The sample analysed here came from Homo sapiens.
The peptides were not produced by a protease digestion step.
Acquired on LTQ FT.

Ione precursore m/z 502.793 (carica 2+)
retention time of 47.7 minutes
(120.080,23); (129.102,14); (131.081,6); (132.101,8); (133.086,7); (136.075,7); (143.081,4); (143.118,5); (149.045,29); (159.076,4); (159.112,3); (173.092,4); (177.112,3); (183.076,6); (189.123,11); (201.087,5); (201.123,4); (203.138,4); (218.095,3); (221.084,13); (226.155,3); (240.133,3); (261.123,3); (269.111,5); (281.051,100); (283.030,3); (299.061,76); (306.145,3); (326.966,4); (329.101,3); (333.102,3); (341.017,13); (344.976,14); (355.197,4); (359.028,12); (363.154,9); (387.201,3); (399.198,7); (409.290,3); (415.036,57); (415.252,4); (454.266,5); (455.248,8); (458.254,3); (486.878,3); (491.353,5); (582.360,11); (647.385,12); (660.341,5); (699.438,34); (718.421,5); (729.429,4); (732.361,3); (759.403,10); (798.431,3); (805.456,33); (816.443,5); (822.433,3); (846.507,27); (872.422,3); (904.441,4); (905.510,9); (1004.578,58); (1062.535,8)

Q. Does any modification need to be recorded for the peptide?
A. No, there is none to report.

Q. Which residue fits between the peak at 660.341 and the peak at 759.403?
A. A gap of 99.062 fits valine (V), residue mass 99.068.

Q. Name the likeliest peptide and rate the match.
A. SAFPKEVKV [highly likely, 95%]

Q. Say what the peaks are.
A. precursor 1004.578, y6 699.438, y7 846.507, imm. F 120.080, b7 759.403, a2 131.081, b6 660.341, b2 159.076, b3 306.145

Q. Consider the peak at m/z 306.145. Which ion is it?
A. That's b3 at m/z 306.145, in other words the first 3 residues (SAF), charge 1+.